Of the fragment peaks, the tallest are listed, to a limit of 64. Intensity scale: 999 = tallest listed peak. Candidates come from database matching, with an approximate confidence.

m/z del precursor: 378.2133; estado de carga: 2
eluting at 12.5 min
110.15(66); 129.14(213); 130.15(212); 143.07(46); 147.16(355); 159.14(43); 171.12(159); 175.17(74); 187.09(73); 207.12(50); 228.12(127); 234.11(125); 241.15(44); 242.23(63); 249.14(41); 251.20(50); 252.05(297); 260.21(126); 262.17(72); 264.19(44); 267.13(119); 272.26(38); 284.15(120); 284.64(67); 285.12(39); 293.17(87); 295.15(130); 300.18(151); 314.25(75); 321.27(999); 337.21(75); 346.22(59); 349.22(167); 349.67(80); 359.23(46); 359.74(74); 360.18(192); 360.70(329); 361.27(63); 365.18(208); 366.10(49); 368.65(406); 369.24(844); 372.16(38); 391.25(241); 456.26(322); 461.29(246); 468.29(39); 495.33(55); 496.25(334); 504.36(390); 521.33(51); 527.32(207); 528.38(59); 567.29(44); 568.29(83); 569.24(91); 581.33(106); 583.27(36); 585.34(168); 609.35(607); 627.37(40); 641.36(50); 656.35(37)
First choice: GGHIMIK (confidence 0.99)
Matched intensity: 53%
Source protein: Translation initiation factor 5A C-terminal domain-containing protein (AB1Y20_016830, A0AB34IC86)
Protein positions: 72-78
Organism: Prymnesium parvum
Neutral mass: 754.412 Da
Order taken from the database: none
Interpreted peaks: 321.27 y5^2+, 369.24 prec-18^2+, 609.35 b6, 504.36 y4, 147.16 y1, 496.25 b5, 252.05 b3, 391.25 y3, 129.14 y1-18, 365.18 b4, 260.21 y2, 234.11 b3-18, 581.33 a6, 349.67 y6^2+, 337.21 a4, 110.15 Imm-H, 242.23 y2-18, 641.36 y5, 366.10 b4 isotope, 468.29 a5

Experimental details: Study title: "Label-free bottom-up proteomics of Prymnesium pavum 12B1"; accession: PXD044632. In terms of species, the sample is from Prymnesium parvum. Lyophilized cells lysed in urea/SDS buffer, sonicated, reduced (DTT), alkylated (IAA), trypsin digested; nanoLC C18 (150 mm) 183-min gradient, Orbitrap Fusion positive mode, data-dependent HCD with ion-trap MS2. The sample: strain: 12B1; material: lyophilized cell pellet; extract: tryptic peptides (urea/SDS lysate). Proteins were digested with trypsin. Spectra from Orbitrap Fusion, fragmentation method CID. Expect fragment mass errors of up to 0.5 m/z.